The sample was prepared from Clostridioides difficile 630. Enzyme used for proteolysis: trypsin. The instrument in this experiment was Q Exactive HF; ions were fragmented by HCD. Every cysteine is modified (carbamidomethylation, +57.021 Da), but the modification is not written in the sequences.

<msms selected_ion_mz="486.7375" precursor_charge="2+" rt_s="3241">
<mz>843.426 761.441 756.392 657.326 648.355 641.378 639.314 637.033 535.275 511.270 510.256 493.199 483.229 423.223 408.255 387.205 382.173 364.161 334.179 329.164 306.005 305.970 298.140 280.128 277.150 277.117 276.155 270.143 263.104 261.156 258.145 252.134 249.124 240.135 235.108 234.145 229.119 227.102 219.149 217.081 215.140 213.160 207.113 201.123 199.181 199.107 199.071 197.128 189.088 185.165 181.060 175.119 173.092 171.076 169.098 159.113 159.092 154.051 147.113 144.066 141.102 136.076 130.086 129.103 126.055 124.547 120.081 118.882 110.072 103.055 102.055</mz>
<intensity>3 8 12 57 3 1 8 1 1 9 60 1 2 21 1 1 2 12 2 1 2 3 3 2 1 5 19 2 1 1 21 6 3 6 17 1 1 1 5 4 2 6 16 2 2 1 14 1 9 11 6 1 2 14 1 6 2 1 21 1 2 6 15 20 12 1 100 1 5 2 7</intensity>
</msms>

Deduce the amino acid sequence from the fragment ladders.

The precursor m/z of 486.7375 at charge 2+ translates to a neutral mass of 971.460 Da.

y series read C-terminus first; origin at water plus a proton (19.018):
y1 147.113: +128.095 = K
y2 276.155: +129.042 = E
y3 423.223: +147.068 = F
y4 510.256: +87.033 = S
y5 657.326: +147.070 = F
y6 756.392: +99.066 = V
y7 843.426: +87.034 = S
From the last y ion up to MH+: 129.04 = E

Peptide match ESVFSFEK; calc. mass 971.460 Da.

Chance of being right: 99%
Fragment matches: 102.055: a1, 120.081: imm. F, 129.103: y1-H2O, 130.086: y1-NH3, 147.113: y1, 189.088: a2, 199.071: b2-H2O, 207.113: int FS-CO, 217.081: b2, 235.108: int FS, 249.124: int FE-CO, 258.145: y2-H2O, 276.155: y2, 277.117: int FE, 298.140: b3-H2O, 329.164: y5(2+), 423.223: y3, 510.256: y4, 639.314: y5-H2O, 657.326: y5, 756.392: y6, 843.426: y7